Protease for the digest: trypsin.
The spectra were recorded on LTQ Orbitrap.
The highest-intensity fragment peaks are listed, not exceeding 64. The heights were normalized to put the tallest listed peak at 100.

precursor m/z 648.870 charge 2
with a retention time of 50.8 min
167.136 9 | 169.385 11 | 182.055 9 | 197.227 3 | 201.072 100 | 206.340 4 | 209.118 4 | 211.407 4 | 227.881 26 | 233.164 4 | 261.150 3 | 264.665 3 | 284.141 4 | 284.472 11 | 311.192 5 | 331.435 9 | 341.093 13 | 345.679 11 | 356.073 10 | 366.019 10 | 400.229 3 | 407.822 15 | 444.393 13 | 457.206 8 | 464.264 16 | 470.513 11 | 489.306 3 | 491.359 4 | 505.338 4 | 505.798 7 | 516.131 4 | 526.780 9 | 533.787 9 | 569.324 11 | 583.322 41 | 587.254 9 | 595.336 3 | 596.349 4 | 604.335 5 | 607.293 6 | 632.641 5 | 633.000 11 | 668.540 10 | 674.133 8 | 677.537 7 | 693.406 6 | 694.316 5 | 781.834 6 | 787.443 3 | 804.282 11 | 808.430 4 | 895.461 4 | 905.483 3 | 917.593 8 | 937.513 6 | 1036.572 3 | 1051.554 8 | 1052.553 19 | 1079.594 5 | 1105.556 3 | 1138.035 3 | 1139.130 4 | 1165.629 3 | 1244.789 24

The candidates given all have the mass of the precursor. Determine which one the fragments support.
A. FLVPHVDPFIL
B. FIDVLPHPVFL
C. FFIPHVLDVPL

(A)

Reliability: 0.99
Peak annotations:
b10++: 583.322
b9: 1052.553
b9++: 526.780
y8: 937.513
b6: 693.406
y5: 604.335
b7: 808.430
a2: 233.164
y9: 1036.572
y4: 489.306
b8: 905.483
b10: 1165.629